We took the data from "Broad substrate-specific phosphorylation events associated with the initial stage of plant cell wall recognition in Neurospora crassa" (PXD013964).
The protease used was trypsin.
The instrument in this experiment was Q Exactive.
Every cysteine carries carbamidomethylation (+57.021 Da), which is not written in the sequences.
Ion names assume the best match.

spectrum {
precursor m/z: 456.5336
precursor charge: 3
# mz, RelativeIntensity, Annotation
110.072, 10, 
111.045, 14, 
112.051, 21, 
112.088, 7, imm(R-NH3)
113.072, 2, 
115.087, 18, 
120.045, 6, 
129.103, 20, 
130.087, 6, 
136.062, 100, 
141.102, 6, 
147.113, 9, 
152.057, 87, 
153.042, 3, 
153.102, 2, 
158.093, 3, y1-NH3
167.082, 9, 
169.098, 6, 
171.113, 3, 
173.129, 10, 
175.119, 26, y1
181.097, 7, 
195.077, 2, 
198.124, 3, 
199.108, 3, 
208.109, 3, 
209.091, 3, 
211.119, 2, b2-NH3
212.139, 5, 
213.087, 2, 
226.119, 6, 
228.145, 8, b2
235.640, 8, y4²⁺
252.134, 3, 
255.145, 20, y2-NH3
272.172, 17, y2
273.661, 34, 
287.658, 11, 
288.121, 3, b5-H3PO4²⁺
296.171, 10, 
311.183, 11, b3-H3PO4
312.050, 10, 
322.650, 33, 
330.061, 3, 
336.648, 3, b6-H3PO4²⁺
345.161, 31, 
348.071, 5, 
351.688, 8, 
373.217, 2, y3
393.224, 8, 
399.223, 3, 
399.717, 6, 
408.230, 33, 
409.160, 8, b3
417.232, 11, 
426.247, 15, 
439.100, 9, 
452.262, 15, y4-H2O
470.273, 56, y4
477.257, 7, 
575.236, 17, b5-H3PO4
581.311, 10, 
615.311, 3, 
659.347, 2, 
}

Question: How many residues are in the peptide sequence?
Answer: A total of 11 residues.

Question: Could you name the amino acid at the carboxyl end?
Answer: Arginine [R].

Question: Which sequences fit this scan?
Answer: ART[+79.9663]PS[+79.9663]PQPTPR (0.99)

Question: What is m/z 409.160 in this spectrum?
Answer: Ion b3 is the peak at m/z 409.160: the first 3 residues (ART), charge 1+.